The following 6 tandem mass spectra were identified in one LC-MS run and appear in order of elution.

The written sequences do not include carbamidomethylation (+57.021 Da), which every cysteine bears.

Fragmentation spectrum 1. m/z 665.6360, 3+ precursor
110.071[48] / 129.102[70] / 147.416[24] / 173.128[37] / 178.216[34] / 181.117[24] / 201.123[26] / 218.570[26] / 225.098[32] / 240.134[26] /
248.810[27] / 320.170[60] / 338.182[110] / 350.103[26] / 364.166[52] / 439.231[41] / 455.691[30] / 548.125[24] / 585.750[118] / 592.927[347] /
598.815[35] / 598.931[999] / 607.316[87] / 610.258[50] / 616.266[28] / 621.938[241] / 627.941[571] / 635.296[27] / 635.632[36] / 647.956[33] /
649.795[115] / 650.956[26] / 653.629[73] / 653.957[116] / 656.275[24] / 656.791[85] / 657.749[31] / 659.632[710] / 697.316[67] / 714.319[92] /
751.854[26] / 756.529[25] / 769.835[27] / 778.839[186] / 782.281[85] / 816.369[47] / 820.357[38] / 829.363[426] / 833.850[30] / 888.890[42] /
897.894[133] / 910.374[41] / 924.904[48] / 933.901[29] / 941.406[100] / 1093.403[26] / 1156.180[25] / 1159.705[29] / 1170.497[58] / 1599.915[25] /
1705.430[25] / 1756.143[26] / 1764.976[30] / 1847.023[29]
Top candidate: ISHTEEKPYKCEECGK
Confidence: 0.99
Mods: only the fixed ones; Order taken from the database: P8-Y9, C11-E12, C14-G15
Fragment ions:
110.071[48] (immonium H) / 129.102[70] (y1-H2O) / 147.416[24] (none) / 173.128[37] (a2) / 178.216[34] (none) / 181.117[24] (none) / 201.123[26] (b2) / 218.570[26] (none) / 225.098[32] (internal SH) / 240.134[26] (none) /
248.810[27] (none) / 320.170[60] (b3-H2O) / 338.182[110] (b3) / 350.103[26] (none) / 364.166[52] (y3) / 439.231[41] (b4) / 455.691[30] (y7^2+) / 548.125[24] (none) / 585.750[118] (y9^2+) / 592.927[347] (none) /
598.815[35] (none) / 598.931[999] (y14^3+) / 607.316[87] (b10^2+) / 610.258[50] (none) / 616.266[28] (none) / 621.938[241] (none) / 627.941[571] (y15^3+) / 635.296[27] (none) / 635.632[36] (none) / 647.956[33] (none) /
649.795[115] (y10^2+) / 650.956[26] (none) / 653.629[73] (none) / 653.957[116] (none) / 656.275[24] (none) / 656.791[85] (none) / 657.749[31] (none) / 659.632[710] (p-H2O^3+) / 697.316[67] (b6) / 714.319[92] (y11^2+) /
751.854[26] (b12^2+) / 756.529[25] (none) / 769.835[27] (y12-H2O^2+) / 778.839[186] (y12^2+) / 782.281[85] (y6) / 816.369[47] (b13^2+) / 820.357[38] (y13-H2O^2+) / 829.363[426] (y13^2+) / 833.850[30] (none) / 888.890[42] (y14-H2O^2+) /
897.894[133] (y14^2+) / 910.374[41] (y7) / 924.904[48] (b15^2+) / 933.901[29] (none) / 941.406[100] (y15^2+) / 1093.403[26] (none) / 1156.180[25] (none) / 1159.705[29] (none) / 1170.497[58] (y9) / 1599.915[25] (none) /
1705.430[25] (none) / 1756.143[26] (none) / 1764.976[30] (none) / 1847.023[29] (none)

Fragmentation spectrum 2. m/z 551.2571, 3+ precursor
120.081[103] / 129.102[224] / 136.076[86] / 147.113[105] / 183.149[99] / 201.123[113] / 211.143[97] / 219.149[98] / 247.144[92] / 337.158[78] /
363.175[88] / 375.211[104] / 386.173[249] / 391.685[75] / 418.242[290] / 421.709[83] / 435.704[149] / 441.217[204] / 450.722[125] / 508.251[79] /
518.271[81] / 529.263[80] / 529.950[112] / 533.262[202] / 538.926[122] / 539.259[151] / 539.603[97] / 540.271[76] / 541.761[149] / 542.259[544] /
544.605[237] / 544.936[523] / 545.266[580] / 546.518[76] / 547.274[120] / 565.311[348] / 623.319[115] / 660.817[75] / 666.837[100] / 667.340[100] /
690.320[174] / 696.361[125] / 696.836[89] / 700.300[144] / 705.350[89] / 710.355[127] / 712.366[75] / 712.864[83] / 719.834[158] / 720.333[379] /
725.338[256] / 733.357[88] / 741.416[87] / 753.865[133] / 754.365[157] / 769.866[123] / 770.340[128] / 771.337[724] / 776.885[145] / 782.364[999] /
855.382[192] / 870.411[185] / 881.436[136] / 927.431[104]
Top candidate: QREDGGGAVGCFGVSR
Confidence: 0.90
Mods: only the fixed ones; Order taken from the database: Q1-G7, G13-R16
Fragment ions:
120.081[103] (immonium F) / 129.102[224] (none) / 136.076[86] (none) / 147.113[105] (none) / 183.149[99] (none) / 201.123[113] (none) / 211.143[97] (none) / 219.149[98] (none) / 247.144[92] (none) / 337.158[78] (none) /
363.175[88] (y6^2+) / 375.211[104] (none) / 386.173[249] (b8^2+) / 391.685[75] (y7^2+) / 418.242[290] (y4) / 421.709[83] (none) / 435.704[149] (b9^2+) / 441.217[204] (y8^2+) / 450.722[125] (none) / 508.251[79] (none) /
518.271[81] (none) / 529.263[80] (none) / 529.950[112] (none) / 533.262[202] (none) / 538.926[122] (none) / 539.259[151] (none) / 539.603[97] (none) / 540.271[76] (none) / 541.761[149] (none) / 542.259[544] (none) /
544.605[237] (none) / 544.936[523] (none) / 545.266[580] (p-H2O^3+) / 546.518[76] (none) / 547.274[120] (none) / 565.311[348] (y5) / 623.319[115] (none) / 660.817[75] (none) / 666.837[100] (none) / 667.340[100] (none) /
690.320[174] (none) / 696.361[125] (none) / 696.836[89] (none) / 700.300[144] (b7) / 705.350[89] (none) / 710.355[127] (none) / 712.366[75] (none) / 712.864[83] (none) / 719.834[158] (none) / 720.333[379] (none) /
725.338[256] (y6) / 733.357[88] (none) / 741.416[87] (none) / 753.865[133] (none) / 754.365[157] (none) / 769.866[123] (none) / 770.340[128] (none) / 771.337[724] (b8) / 776.885[145] (none) / 782.364[999] (y7) /
855.382[192] (none) / 870.411[185] (b9) / 881.436[136] (y8) / 927.431[104] (b10)

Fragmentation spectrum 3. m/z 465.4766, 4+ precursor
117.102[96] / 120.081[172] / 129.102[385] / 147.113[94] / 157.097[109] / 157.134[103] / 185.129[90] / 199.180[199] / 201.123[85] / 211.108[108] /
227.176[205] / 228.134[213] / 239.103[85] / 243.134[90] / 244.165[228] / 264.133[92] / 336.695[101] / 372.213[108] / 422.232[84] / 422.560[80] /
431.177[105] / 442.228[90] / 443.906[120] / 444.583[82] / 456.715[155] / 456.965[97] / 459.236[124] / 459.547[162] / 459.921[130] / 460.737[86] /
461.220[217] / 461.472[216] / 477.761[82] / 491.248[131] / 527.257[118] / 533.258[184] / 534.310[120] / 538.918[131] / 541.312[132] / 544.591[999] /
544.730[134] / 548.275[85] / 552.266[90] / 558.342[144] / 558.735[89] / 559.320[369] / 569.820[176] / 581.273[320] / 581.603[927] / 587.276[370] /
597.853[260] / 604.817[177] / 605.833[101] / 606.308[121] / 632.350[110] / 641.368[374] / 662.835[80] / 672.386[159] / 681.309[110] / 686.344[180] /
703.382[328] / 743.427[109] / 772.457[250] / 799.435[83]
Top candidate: VQCFHCGGGLANWKPK
Confidence: 0.99
Mods: only the fixed ones; Order taken from the database: H5-L10, W13-K14
Fragment ions:
117.102[96] (none) / 120.081[172] (immonium F) / 129.102[385] (y1-H2O) / 147.113[94] (y1) / 157.097[109] (none) / 157.134[103] (none) / 185.129[90] (none) / 199.180[199] (none) / 201.123[85] (none) / 211.108[108] (b2-NH3) /
227.176[205] (none) / 228.134[213] (b2) / 239.103[85] (none) / 243.134[90] (none) / 244.165[228] (y2) / 264.133[92] (none) / 336.695[101] (y5^2+) / 372.213[108] (y6^2+) / 422.232[84] (none) / 422.560[80] (none) /
431.177[105] (none) / 442.228[90] (y12^3+) / 443.906[120] (none) / 444.583[82] (none) / 456.715[155] (none) / 456.965[97] (none) / 459.236[124] (none) / 459.547[162] (none) / 459.921[130] (none) / 460.737[86] (none) /
461.220[217] (p-NH3^4+) / 461.472[216] (p-NH3^4+ iso1) / 477.761[82] (none) / 491.248[131] (y13^3+) / 527.257[118] (none) / 533.258[184] (none) / 534.310[120] (none) / 538.918[131] (none) / 541.312[132] (y4-NH3) / 544.591[999] (y14^3+) /
544.730[134] (none) / 548.275[85] (none) / 552.266[90] (none) / 558.342[144] (y4) / 558.735[89] (b10^2+) / 559.320[369] (none) / 569.820[176] (none) / 581.273[320] (none) / 581.603[927] (none) / 587.276[370] (y15^3+) /
597.853[260] (none) / 604.817[177] (none) / 605.833[101] (none) / 606.308[121] (none) / 632.350[110] (none) / 641.368[374] (none) / 662.835[80] (y12^2+) / 672.386[159] (y5) / 681.309[110] (none) / 686.344[180] (none) /
703.382[328] (none) / 743.427[109] (y6) / 772.457[250] (none) / 799.435[83] (none)

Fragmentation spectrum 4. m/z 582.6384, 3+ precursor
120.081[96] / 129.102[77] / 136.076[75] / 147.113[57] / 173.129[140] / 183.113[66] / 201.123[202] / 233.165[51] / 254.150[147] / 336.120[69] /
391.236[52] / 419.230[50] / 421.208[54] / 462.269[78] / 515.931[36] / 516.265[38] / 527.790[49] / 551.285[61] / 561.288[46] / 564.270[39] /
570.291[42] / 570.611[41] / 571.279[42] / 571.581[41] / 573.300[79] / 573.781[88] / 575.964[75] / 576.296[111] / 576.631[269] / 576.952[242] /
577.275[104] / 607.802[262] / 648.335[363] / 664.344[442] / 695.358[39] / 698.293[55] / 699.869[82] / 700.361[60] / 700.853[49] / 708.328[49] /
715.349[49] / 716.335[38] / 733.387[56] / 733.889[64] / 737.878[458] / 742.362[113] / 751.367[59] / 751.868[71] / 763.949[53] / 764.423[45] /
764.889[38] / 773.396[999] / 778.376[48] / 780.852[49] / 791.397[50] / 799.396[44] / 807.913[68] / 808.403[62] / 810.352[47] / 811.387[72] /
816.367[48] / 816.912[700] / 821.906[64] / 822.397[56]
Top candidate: LSAFLCANADGTHKLK
Confidence: 0.90
Mods: only the fixed ones; Order taken from the database: A7-L15
Fragment ions:
120.081[96] (immonium F) / 129.102[77] (y1-H2O) / 136.076[75] (none) / 147.113[57] (y1) / 173.129[140] (a2) / 183.113[66] (b2-H2O) / 201.123[202] (b2) / 233.165[51] (none) / 254.150[147] (b3-H2O) / 336.120[69] (none) /
391.236[52] (a4) / 419.230[50] (b4) / 421.208[54] (none) / 462.269[78] (none) / 515.931[36] (y14^3+) / 516.265[38] (y14^3+ iso1) / 527.790[49] (y10^2+) / 551.285[61] (none) / 561.288[46] (none) / 564.270[39] (none) /
570.291[42] (none) / 570.611[41] (none) / 571.279[42] (none) / 571.581[41] (none) / 573.300[79] (none) / 573.781[88] (none) / 575.964[75] (none) / 576.296[111] (none) / 576.631[269] (p-H2O^3+) / 576.952[242] (none) /
577.275[104] (none) / 607.802[262] (y11^2+) / 648.335[363] (none) / 664.344[442] (y12^2+) / 695.358[39] (none) / 698.293[55] (none) / 699.869[82] (none) / 700.361[60] (none) / 700.853[49] (none) / 708.328[49] (none) /
715.349[49] (none) / 716.335[38] (none) / 733.387[56] (none) / 733.889[64] (none) / 737.878[458] (y13^2+) / 742.362[113] (none) / 751.367[59] (none) / 751.868[71] (none) / 763.949[53] (none) / 764.423[45] (none) /
764.889[38] (y14-NH3^2+) / 773.396[999] (y14^2+) / 778.376[48] (none) / 780.852[49] (none) / 791.397[50] (b15-H2O^2+) / 799.396[44] (none) / 807.913[68] (y15-H2O^2+) / 808.403[62] (y15-NH3^2+) / 810.352[47] (none) / 811.387[72] (none) /
816.367[48] (none) / 816.912[700] (y15^2+) / 821.906[64] (none) / 822.397[56] (none)

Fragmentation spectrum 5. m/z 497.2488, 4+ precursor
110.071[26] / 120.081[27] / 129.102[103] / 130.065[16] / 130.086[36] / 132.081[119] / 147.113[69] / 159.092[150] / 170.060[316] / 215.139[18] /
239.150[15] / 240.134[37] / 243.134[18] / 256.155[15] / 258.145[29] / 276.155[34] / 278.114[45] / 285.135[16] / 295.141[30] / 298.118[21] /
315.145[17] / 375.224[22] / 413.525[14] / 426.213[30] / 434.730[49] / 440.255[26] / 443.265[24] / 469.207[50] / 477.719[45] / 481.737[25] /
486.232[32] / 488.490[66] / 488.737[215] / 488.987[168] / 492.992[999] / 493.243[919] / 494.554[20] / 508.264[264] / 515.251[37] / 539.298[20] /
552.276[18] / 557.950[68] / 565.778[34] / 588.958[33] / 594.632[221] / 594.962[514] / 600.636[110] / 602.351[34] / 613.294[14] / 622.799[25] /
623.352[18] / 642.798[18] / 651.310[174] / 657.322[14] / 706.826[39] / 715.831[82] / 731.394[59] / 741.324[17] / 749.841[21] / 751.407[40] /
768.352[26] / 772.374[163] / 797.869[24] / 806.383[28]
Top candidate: WQKLEGNDFHENLVEK
Confidence: 0.99
Mods: none; Order taken from the database: none
Fragment ions:
110.071[26] (immonium H) / 120.081[27] (immonium F) / 129.102[103] (y1-H2O) / 130.065[16] (none) / 130.086[36] (y1-NH3) / 132.081[119] (none) / 147.113[69] (y1) / 159.092[150] (immonium W) / 170.060[316] (none) / 215.139[18] (internal LE-CO) /
239.150[15] (none) / 240.134[37] (none) / 243.134[18] (internal LE) / 256.155[15] (none) / 258.145[29] (y2-H2O) / 276.155[34] (y2) / 278.114[45] (none) / 285.135[16] (internal FH) / 295.141[30] (none) / 298.118[21] (b2-NH3) /
315.145[17] (b2) / 375.224[22] (y3) / 413.525[14] (none) / 426.213[30] (b3-NH3) / 434.730[49] (y7^2+) / 440.255[26] (none) / 443.265[24] (none) / 469.207[50] (none) / 477.719[45] (b8-NH3^2+) / 481.737[25] (none) /
486.232[32] (b8^2+) / 488.490[66] (none) / 488.737[215] (none) / 488.987[168] (none) / 492.992[999] (p-NH3^4+) / 493.243[919] (p-NH3^4+ iso1) / 494.554[20] (none) / 508.264[264] (y8^2+) / 515.251[37] (y13^3+) / 539.298[20] (b4-NH3) /
552.276[18] (none) / 557.950[68] (y14^3+) / 565.778[34] (y9^2+) / 588.958[33] (none) / 594.632[221] (none) / 594.962[514] (none) / 600.636[110] (y15^3+) / 602.351[34] (y5) / 613.294[14] (none) / 622.799[25] (y10^2+) /
623.352[18] (none) / 642.798[18] (y11-NH3^2+) / 651.310[174] (y11^2+) / 657.322[14] (none) / 706.826[39] (y12-H2O^2+) / 715.831[82] (y12^2+) / 731.394[59] (y6) / 741.324[17] (b12-NH3^2+) / 749.841[21] (b12^2+) / 751.407[40] (none) /
768.352[26] (none) / 772.374[163] (y13^2+) / 797.869[24] (b13-NH3^2+) / 806.383[28] (b13^2+)

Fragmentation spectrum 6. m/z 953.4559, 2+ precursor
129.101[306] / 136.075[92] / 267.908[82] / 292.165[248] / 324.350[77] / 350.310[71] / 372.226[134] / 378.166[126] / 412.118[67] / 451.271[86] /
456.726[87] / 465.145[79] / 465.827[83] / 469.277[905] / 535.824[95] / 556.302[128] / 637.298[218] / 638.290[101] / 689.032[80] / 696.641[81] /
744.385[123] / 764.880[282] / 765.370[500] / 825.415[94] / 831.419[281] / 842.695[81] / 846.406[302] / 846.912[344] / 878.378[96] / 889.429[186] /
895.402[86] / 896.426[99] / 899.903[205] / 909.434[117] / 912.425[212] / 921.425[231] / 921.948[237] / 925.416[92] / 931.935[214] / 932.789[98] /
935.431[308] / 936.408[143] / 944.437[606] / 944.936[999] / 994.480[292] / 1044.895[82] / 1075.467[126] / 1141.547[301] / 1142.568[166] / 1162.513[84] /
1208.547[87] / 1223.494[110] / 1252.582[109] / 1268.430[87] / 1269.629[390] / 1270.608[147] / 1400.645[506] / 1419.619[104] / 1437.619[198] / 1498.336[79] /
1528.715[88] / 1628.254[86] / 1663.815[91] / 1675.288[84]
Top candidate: DVYKMQFYSSTSPPQK
Confidence: 0.99
Mods: none; Order taken from the database: D1-V2, S10-T11, P14-K16
Fragment ions:
129.101[306] (y1-H2O) / 136.075[92] (immonium Y) / 267.908[82] (none) / 292.165[248] (internal YK) / 324.350[77] (none) / 350.310[71] (none) / 372.226[134] (y3) / 378.166[126] (b3) / 412.118[67] (none) / 451.271[86] (none) /
456.726[87] (none) / 465.145[79] (none) / 465.827[83] (none) / 469.277[905] (y4) / 535.824[95] (none) / 556.302[128] (y5) / 637.298[218] (b5) / 638.290[101] (none) / 689.032[80] (none) / 696.641[81] (none) /
744.385[123] (y7) / 764.880[282] (y13^2+) / 765.370[500] (b6) / 825.415[94] (none) / 831.419[281] (y8) / 842.695[81] (none) / 846.406[302] (y14^2+) / 846.912[344] (y14^2+ iso1) / 878.378[96] (none) / 889.429[186] (none) /
895.402[86] (b7-NH3) / 896.426[99] (none) / 899.903[205] (none) / 909.434[117] (none) / 912.425[212] (b7) / 921.425[231] (none) / 921.948[237] (none) / 925.416[92] (none) / 931.935[214] (none) / 932.789[98] (none) /
935.431[308] (none) / 936.408[143] (none) / 944.437[606] (p-H2O^2+) / 944.936[999] (p-NH3^2+) / 994.480[292] (y9) / 1044.895[82] (none) / 1075.467[126] (none) / 1141.547[301] (y10) / 1142.568[166] (none) / 1162.513[84] (b9) /
1208.547[87] (none) / 1223.494[110] (none) / 1252.582[109] (y11-NH3) / 1268.430[87] (none) / 1269.629[390] (none) / 1270.608[147] (none) / 1400.645[506] (y12) / 1419.619[104] (b12-H2O) / 1437.619[198] (b12) / 1498.336[79] (none) /
1528.715[88] (none) / 1628.254[86] (none) / 1663.815[91] (none) / 1675.288[84] (none)

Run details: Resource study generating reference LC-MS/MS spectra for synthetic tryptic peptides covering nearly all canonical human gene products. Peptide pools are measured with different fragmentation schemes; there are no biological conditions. The fragmentation method was HCD. The peptides are synthetic standards.